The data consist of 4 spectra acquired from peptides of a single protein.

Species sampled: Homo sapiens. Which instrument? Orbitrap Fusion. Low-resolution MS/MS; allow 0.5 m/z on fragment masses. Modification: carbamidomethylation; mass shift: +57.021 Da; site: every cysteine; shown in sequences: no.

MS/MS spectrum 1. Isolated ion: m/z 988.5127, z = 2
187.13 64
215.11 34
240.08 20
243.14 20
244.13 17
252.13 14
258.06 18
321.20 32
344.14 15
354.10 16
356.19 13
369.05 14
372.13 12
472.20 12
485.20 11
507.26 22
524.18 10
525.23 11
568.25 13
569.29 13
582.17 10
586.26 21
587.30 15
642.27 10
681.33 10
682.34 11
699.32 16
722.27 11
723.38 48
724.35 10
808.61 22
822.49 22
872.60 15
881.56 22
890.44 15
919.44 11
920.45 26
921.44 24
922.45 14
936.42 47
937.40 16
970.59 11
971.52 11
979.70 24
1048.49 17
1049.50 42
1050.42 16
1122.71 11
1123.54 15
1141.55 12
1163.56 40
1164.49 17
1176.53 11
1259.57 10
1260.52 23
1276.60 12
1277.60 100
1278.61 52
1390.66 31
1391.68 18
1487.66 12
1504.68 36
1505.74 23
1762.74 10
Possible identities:
#1 TIEQNINNLNVSEADR[Label:13C(6)15N(4)]K[Label:13C(6)15N(2)] (prob. 99%)
Peaks accounted for:
187.13 a2
215.11 b2
321.20 y2
344.14 b3
472.20 b4
507.26 y4
525.23 y9++
568.25 b5-H2O
569.29 b5-NH3
582.17 y10++
586.26 b5
681.33 b6-H2O
682.34 b6-NH3
699.32 b6
723.38 y6
724.35 y6 iso1
822.49 y7
881.56 y15++
919.44 y8-NH3
936.42 y8
937.40 y8 iso1
979.70 parent-H2O++
1049.50 y9
1050.42 y9 iso1
1163.56 y10
1164.49 y10 iso1
1259.57 y11-H2O
1277.60 y11
1278.61 y11 iso1
1390.66 y12
1391.68 y12 iso1
1504.68 y13
1505.74 y13 iso1

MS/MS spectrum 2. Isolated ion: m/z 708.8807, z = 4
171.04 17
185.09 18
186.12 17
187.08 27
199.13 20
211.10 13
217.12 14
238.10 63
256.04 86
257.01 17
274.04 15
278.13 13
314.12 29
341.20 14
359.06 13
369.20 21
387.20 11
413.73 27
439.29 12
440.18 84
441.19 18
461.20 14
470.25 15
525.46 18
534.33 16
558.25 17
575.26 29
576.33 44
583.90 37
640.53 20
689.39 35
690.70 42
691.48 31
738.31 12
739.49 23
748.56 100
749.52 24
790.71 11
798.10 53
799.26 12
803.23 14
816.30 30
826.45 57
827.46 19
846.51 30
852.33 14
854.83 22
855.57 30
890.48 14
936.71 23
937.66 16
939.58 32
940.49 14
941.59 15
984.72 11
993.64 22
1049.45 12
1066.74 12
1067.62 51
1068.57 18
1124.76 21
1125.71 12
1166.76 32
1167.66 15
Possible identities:
#1 ATTLPTDFNYNVDTLVQLHLK[Label:13C(6)15N(2)]PGTR[Label:13C(6)15N(4)] (prob. 99%)
Peaks accounted for:
185.09 y1
274.04 b3
369.20 b4-H2O
387.20 b4
413.73 y7++
440.18 y4
441.19 y4 iso1
470.25 y8++
534.33 y9++
576.33 y5
583.90 y10++
640.53 y11++
689.39 y6
690.70 y12++
748.56 y13++
798.10 y14++
816.30 y21+++
826.45 y7
827.46 y7 iso1
854.83 y15++
936.71 y16++
939.58 y8
940.49 y8 iso1
993.64 y17++
1067.62 y9
1068.57 y9 iso1
1124.76 y19++
1166.76 y10
1167.66 y10 iso1

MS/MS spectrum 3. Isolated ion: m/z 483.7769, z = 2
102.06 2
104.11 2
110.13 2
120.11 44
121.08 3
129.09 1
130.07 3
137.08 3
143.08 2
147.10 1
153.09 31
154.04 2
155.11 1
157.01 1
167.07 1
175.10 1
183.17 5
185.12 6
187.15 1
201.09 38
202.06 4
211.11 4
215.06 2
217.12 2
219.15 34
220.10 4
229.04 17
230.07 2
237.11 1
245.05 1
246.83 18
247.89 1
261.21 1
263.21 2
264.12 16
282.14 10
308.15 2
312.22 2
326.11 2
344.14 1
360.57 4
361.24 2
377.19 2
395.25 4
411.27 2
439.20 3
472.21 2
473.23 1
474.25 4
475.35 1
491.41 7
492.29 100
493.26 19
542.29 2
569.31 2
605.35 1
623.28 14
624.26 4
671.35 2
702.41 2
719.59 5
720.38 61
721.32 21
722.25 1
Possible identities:
#1 VFPMPLPR[Label:13C(6)15N(4)] (prob. 99%)
Peaks accounted for:
104.11 immonium M
120.11 immonium F
185.12 y1
219.15 a2
229.04 b2-H2O
246.83 y4++
264.12 y2-H2O
282.14 y2
312.22 y5++
326.11 b3-H2O
377.19 y3-H2O
395.25 y3
474.25 y4-H2O
475.35 y4-H2O iso1
492.29 y4
493.26 y4 iso1
623.28 y5
624.26 y5 iso1
702.41 y6-H2O
720.38 y6
721.32 y6 iso1

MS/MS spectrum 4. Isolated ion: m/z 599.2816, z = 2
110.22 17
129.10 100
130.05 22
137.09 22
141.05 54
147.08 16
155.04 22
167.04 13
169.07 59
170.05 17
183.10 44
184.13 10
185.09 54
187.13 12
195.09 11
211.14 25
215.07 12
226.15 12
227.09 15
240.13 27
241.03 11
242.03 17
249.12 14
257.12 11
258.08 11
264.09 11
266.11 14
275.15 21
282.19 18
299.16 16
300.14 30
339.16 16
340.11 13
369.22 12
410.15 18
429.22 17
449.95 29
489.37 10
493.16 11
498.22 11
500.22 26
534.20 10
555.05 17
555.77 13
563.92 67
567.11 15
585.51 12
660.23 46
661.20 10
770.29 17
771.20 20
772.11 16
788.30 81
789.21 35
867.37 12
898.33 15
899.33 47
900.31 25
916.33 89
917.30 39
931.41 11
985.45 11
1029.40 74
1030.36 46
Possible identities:
#1 APLQQCAEDR[Label:13C(6)15N(4)] (prob. 99%)
Peaks accounted for:
141.05 a2
167.04 y1-H2O
169.07 b2
185.09 y1
264.09 b3-H2O
282.19 b3
300.14 y2
410.15 b4
429.22 y3
500.22 y4
563.92 y9++
660.23 y5
661.20 y5 iso1
770.29 y6-H2O
788.30 y6
789.21 y6 iso1
898.33 b8 or y7-H2O
899.33 y7-NH3
900.31 y7-NH3 iso1
916.33 y7
917.30 y7 iso1
985.45 a9
1029.40 y8
1030.36 y8 iso1

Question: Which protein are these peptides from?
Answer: Condensin complex subunit 2 (NCAPH, Q15003).

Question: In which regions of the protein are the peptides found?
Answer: VFPMPLPR (33-40), TIEQNINNLNVSEADRK (222-238), APLQQCAEDR (304-313), ATTLPTDFNYNVDTLVQLHLKPGTR (505-529).

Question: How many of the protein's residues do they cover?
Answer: 8% of the sequence (60 out of 741 residues).